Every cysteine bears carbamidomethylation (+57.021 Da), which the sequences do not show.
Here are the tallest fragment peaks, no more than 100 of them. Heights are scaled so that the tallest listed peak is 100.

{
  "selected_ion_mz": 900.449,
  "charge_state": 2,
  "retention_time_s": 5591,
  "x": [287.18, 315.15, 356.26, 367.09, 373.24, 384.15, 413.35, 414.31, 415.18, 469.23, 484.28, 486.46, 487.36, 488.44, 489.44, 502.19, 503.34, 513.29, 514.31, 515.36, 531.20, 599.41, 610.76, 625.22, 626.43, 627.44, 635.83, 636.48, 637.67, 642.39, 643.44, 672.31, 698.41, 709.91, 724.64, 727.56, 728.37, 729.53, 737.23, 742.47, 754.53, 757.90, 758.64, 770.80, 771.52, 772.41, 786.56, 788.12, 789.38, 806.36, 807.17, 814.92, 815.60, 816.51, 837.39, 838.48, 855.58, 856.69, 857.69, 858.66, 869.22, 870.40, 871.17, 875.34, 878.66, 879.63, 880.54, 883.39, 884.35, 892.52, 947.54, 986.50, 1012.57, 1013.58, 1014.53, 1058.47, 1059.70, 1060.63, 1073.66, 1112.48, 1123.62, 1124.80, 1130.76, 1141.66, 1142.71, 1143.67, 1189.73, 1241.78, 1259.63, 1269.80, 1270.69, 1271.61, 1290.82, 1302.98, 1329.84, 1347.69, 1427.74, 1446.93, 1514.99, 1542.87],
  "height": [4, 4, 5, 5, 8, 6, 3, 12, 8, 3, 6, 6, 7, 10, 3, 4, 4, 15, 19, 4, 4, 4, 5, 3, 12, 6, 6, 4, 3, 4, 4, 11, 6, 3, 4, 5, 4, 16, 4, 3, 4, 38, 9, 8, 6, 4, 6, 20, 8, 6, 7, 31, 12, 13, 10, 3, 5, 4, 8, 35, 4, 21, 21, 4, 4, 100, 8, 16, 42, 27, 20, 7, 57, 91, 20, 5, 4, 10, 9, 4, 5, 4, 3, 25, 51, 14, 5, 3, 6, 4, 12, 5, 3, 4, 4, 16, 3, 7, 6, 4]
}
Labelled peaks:
  488.44 y4
  672.31 y6 +AI
  786.56 y7 +N
  1012.57 y9 +PE
  1141.66 y10 +E
  1269.80 y11 +K
  757.90 y13 2+ +PF
  814.92 y14 2+ +N
  384.15 b3 +(carb)-ENP
  531.20 b4 +F
  788.12 b6 +KE
  1123.62 y10-H2O
  626.43 y11-H2O 2+
  367.09 b3-NH3
  513.29 b4-H2O
  514.31 b4-NH3
  642.39 b5-NH3
  771.52 b6-NH3
  356.26 a3
  489.44 y4 isotope
  515.36 b4-NH3 isotope
  772.41 b6-NH3 isotope
  1124.80 y10-H2O isotope
Matches: {"(carb)-ENPFKEPENAIAIER": "fairly high"}
Chemical formula: C78H122N22O27 | Share of listed intensity explained: 26% | Cleavages seen: 9 of 14 | Source protein: Peptide deformylase 2 (defB, Q45495) | Protein positions: 170-184 | Species: Bacillus subtilis | Residues the ladder does not order: P7-E8, A10-I11, A12-R15

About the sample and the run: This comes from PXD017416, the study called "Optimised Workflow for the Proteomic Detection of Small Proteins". Organism of origin: Bacillus subtilis subsp. subtilis str. 168. Conditions of this sample: strain: 168 trp+; material: cells; extract: Lys-C digest; method: LTQ Orbitrap Elite, CID. Precursors were fragmented using CID. The fragment scans are low resolution (about ±0.5 m/z).